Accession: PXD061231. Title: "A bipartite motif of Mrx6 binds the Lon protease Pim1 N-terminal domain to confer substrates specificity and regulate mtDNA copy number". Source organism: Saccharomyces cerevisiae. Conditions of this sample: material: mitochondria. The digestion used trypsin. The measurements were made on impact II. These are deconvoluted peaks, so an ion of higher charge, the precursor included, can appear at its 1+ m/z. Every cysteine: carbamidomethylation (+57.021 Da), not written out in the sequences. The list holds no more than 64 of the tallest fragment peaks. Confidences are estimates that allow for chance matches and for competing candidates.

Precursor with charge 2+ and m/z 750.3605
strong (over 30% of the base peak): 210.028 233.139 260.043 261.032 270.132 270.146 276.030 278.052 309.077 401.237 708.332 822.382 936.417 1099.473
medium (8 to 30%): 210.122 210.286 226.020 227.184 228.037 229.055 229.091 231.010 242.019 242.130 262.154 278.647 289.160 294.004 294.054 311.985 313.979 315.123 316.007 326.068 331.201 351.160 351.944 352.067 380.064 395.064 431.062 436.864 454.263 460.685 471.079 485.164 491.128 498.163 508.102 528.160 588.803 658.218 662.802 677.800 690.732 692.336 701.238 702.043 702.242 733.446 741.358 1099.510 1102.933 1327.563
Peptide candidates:
1) SSLLYNNASNSSSR (90%)
PTMs: none | Molecular formula: C60H98N20O25 | Monoisotopic mass: 1498.7012 Da | Precursor mass error: +3.5 ppm | Matched intensity: 18% | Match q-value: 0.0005 | Source protein: Serine/threonine-protein kinase TOS3 (TOS3, P43637) | Protein positions: 14-27
Assignments: b3-H2O at 270.146, y9 at 936.417, b4 at 401.237, y8 at 822.382, y10 at 1099.473, y7 at 708.332, y2 at 262.154, p-H2O^2 at 741.358